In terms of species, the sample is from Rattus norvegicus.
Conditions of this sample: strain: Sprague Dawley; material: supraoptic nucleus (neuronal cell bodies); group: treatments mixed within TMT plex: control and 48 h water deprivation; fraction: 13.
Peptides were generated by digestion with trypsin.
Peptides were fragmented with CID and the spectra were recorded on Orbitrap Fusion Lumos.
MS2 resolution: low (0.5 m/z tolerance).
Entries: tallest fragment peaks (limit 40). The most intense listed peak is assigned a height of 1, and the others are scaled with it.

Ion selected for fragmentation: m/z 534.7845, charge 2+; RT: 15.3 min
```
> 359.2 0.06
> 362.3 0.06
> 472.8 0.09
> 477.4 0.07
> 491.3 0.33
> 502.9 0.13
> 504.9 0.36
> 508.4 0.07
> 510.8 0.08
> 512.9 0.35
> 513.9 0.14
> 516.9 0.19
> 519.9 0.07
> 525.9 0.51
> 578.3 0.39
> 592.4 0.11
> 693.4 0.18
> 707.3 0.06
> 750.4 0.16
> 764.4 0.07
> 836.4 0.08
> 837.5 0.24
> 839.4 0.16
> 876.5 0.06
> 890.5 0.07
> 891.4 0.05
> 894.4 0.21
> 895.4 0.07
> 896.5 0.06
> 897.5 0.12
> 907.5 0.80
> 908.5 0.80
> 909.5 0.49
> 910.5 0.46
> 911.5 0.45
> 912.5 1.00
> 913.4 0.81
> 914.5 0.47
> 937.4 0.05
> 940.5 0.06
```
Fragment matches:
477.4  y5
578.3  y6
707.3  y7
362.3  b1
491.3  b2
592.4  b3
693.4  b4
750.4  b5
837.5  b6
894.4  b7
359.2  y4-NH3
876.5  b7-H2O
525.9  precursor-H2O²⁺
895.4  b7 isotope
Proposed sequence: (tmtpro)-GETTGSGR (99%)
Formula: C36[13C]7H74N12[15N]2O17; Monoisotopic mass: 1067.5532 Da; Backbone bonds with an ion: 7 of 7; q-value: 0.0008; Source protein: Arf-GAP with GTPase, ANK repeat and PH domain-containing protein 2 (Agap2, Q8CGU4); Position in protein: 661-668; Stretches of unproven order: none